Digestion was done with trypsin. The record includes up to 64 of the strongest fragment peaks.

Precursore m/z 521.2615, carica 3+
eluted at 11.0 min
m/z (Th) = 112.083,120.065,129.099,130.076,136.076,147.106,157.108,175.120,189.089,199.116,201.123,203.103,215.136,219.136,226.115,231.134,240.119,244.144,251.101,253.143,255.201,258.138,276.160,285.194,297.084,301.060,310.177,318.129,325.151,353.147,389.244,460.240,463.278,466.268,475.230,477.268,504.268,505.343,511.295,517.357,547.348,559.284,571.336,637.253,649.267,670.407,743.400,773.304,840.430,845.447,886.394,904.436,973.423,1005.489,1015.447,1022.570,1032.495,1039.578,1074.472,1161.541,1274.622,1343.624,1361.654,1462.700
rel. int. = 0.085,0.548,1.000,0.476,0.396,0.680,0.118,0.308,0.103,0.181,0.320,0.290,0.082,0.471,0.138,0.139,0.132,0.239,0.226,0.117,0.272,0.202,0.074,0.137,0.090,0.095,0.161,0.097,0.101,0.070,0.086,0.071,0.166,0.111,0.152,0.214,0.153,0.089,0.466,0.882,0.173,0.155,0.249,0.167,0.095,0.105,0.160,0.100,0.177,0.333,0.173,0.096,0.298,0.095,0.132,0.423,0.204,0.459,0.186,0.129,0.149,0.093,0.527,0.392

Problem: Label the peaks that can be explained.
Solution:
- 389.24: y3
- 504.27: y4
- 904.44: y7
- 1032.50: y8
- 1161.54: y9
- 1274.62: y10
- 1361.65: y11
- 1462.70: y12
- 201.12: b2

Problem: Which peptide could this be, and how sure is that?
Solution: VTSLEQERDDLEK (confidence 0.99)

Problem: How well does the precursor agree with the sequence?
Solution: m/z (calc) = 521.2617; error = -0.3 ppm.

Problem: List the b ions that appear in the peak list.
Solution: b2.